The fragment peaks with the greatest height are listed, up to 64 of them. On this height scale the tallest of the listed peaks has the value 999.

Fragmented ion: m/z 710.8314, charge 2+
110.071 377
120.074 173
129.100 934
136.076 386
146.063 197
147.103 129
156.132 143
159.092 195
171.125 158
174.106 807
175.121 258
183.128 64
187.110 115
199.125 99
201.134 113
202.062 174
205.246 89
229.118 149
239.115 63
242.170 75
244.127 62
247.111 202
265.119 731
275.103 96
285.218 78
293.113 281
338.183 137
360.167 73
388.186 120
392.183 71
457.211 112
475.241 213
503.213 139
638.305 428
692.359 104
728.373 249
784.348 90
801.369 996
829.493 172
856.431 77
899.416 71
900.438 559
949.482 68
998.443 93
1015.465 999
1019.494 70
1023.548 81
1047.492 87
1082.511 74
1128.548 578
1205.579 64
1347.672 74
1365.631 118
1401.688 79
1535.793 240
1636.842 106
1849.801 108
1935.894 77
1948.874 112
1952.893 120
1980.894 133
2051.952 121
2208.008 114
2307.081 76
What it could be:
#1 EYLDVYYHYR (99%)
Modified residues: none; Chemical formula: C68H89N15O19; Theoretical neutral mass: 1419.6459 Da; Intensity explained: 50%; Cleavages seen: 8 of 9; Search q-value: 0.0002; Neutral mass: 1419.648 Da
Fragment annotation:
m/z 1015.465: y7
m/z 801.369: y5
m/z 265.119: a2
m/z 1128.548: y8
m/z 900.438: y6
m/z 638.305: y4
m/z 136.076: Y immonium
m/z 110.071: H immonium
m/z 293.113: b2
m/z 175.121: y1
m/z 475.241: y3
m/z 229.118: LD internal
m/z 503.213: b4-H2O
m/z 338.183: y2
m/z 388.186: b3-H2O
m/z 275.103: b2-H2O
m/z 998.443: y7-NH3
m/z 784.348: y5-NH3
m/z 392.183: YLD internal

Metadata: The sample was digested using trypsin.